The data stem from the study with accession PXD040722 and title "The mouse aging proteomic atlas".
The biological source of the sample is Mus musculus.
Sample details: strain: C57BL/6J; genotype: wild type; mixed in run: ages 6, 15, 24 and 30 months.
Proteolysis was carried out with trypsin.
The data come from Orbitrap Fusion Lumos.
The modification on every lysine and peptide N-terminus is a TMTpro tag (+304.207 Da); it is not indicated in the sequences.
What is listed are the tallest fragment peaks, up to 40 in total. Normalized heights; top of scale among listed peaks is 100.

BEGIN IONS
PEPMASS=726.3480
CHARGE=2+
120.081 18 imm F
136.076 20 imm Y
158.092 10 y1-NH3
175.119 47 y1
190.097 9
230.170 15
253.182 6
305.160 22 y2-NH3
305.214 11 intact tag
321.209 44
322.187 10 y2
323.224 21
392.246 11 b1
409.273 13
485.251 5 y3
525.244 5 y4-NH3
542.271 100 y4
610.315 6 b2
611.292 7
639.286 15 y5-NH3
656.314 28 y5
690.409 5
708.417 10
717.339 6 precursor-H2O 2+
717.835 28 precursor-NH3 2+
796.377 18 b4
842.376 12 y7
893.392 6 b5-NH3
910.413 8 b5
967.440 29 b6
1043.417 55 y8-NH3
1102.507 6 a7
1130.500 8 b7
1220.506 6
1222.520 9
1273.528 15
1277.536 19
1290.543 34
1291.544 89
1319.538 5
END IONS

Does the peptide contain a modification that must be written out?
Modified: yes (dioxidation on W2).

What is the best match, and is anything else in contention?
1. SW(diox)GENGYFR (prob. 0.90)

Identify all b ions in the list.
b1, b2, b4, b5, b6 and b7.